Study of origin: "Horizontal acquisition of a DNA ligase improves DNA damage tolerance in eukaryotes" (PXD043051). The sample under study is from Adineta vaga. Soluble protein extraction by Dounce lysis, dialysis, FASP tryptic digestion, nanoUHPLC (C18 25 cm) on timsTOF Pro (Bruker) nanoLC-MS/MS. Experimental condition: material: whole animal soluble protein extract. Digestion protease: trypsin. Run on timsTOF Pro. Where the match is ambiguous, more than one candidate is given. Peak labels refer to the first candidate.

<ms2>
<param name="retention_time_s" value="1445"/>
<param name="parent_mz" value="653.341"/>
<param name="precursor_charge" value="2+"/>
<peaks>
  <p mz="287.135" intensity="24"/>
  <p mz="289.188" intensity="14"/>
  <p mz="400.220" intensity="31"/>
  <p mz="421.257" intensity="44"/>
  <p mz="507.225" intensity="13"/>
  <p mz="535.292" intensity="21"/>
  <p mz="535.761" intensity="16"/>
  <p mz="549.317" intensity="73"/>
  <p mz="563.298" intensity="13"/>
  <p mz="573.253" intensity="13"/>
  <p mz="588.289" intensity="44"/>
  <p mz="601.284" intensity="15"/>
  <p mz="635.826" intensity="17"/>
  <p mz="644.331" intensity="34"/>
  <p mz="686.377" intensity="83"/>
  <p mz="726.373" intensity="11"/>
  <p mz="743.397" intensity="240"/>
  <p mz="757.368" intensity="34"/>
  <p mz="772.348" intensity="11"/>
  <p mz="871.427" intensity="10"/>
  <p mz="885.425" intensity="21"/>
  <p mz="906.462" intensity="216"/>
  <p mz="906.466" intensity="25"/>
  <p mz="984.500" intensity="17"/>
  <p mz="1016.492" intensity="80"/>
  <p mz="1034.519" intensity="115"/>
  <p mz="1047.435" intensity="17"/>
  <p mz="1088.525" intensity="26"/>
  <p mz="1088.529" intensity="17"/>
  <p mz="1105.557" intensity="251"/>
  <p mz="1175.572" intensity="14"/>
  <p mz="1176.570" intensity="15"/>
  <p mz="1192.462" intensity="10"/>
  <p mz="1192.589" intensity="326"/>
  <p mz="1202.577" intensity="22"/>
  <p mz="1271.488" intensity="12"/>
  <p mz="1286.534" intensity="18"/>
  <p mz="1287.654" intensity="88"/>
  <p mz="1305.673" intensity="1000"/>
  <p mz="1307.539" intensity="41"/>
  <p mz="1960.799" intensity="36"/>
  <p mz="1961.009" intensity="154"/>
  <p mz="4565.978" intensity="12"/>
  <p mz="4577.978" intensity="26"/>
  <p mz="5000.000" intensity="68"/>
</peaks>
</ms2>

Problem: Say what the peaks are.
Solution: 287.135 internal SAQ, 400.220 b4, 421.257 y3, 549.317 y4, 588.289 y10-NH3++, 644.331 prec-H2O++, 686.377 y5, 726.373 y6-NH3, 743.397 y6, 757.368 b7, 885.425 b8, 906.462 y7, 984.500 b9, 1034.519 y8, 1088.529 y9-NH3, 1105.557 y9, 1175.572 y10-NH3, 1176.570 y10-NH3 isotope, 1192.589 y10, 1305.673 prec

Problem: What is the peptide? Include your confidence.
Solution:
  ISAQYGHQVFR - 99%

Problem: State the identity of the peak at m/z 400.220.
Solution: m/z 400.220 is due to b4, that is, the first 4 residues (ISAQ), charge 1+.

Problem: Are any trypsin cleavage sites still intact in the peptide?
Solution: There are none.